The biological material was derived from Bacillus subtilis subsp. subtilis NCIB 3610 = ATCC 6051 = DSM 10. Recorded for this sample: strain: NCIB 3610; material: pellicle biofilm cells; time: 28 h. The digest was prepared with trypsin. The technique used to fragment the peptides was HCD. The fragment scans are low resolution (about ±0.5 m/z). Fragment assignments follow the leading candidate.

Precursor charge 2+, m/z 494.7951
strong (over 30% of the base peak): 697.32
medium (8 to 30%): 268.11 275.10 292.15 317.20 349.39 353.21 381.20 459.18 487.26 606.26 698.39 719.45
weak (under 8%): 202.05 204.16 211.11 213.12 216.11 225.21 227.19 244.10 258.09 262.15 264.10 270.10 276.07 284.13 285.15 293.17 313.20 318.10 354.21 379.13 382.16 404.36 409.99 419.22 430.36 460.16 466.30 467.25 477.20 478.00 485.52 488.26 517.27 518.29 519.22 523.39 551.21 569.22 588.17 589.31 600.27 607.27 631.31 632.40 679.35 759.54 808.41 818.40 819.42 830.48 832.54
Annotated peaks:
| m/z | ion |
|---|---|
| 204.16 | y2 |
| 264.10 | a2 |
| 275.10 | b2-NH3 |
| 292.15 | b2 |
| 317.20 | y3 |
| 349.39 | y7(2+) |
| 430.36 | y4 |
| 487.26 | y5 |
| 488.26 | y5 13C |
| 697.32 | y7 |
| 698.39 | y7 13C |
Shortlist:
#1 YQPIGLLGK (confidence 99%)
Elemental formula: C47H77N11O12; Theoretical neutral mass: 987.5753 Da; Precursor mass error: +0.3 ppm; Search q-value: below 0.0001; Species: Bacillus subtilis